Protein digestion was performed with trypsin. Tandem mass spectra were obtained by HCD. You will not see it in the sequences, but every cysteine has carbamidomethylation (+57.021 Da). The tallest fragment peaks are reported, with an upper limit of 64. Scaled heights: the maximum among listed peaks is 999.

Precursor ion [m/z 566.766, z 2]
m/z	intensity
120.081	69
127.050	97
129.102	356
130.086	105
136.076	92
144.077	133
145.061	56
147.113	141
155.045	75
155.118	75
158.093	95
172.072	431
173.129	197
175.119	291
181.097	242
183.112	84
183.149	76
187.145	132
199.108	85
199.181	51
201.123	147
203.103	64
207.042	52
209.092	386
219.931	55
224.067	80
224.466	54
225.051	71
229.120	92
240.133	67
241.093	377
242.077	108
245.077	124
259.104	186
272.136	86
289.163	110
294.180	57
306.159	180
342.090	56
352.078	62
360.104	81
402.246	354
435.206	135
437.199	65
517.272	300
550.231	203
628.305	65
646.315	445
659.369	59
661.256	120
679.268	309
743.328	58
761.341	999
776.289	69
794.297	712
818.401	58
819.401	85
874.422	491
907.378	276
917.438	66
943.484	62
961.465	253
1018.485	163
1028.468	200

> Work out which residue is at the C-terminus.
Arginine (R)

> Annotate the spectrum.
175.119	y1+ +R
289.163	y2+ +N
402.246	y3+ +L
517.272	y4+ +D
646.315	y5+ +E
761.341	y6+ +D
874.422	y7+ +L
961.465	y8+ +S
1018.485	y9+ +G
172.072	b2+ +NG
259.104	b3+ +S
158.093	y1-NH3+
272.136	y2-NH3+
628.305	y5-H2O+
743.328	y6-H2O+
155.045	b2-NH3+
241.093	b3-H2O+
242.077	b3-NH3+
144.077	a2+
127.050	int(GS-H2O)
145.061	int(GS)
173.129	int(SL-CO)
183.112	int(SL-H2O)
201.123	int(SL)
229.120	int(LD)
245.077	int(DE)
360.104	int(DED)

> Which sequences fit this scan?
1) NGSLDEDLNR 99%

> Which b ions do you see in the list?
b2 and b3.

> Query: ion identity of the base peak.
Peak m/z 761.341 -> y6+: the last 6 residues (DEDLNR), charge 1+.

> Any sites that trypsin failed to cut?
No, none.